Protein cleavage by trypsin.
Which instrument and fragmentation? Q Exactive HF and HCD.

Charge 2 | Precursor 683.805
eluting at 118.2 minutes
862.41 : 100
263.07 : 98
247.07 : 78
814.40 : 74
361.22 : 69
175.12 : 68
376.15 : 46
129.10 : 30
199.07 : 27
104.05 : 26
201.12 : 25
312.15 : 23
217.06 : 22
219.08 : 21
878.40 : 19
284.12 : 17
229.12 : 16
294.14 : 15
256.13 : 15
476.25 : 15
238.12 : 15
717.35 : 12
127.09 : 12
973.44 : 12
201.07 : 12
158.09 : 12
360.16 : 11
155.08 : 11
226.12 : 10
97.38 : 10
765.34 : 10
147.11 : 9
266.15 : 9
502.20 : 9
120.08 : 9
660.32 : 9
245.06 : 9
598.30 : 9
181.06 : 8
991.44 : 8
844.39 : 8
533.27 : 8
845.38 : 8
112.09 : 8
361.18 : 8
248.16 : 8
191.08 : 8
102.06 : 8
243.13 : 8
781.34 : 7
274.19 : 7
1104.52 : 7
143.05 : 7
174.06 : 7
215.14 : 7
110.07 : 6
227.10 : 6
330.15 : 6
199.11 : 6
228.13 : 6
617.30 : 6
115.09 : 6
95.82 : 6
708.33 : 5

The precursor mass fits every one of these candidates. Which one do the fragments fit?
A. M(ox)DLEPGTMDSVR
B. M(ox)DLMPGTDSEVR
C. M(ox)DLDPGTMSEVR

Answer: A
b and y ion matches: 11 for A, 6 for B and 6 for C.

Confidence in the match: very strong, 99%
Assigned peaks: 102.06 = imm. E, 104.05 = imm. M, 112.09 = imm. R-NH3, 127.09 = internal PG-CO, 155.08 = internal PG, 158.09 = y1-NH3, 175.12 = y1, 199.07 = b2-CH4SO, 199.11 = internal EP-CO, 201.12 = internal DL-CO, 215.14 = internal LE-CO, 219.08 = internal MD-CO, 227.10 = internal EP, 229.12 = internal DL, 238.12 = internal PGT-H2O, 243.13 = internal LE, 245.06 = b2-H2O, 247.07 = internal MD, 256.13 = internal PGT, 263.07 = b2, 274.19 = y2, 284.12 = internal EPG, 312.15 = b3-CH4SO, 361.22 = y3, 376.15 = b3, 476.25 = y4, 502.20 = internal PGTMD, 708.33 = y6, 765.34 = y7, 844.39 = y8-H2O, 845.38 = y8-NH3, 862.41 = y8, 973.44 = y9-H2O, 991.44 = y9, 1104.52 = y10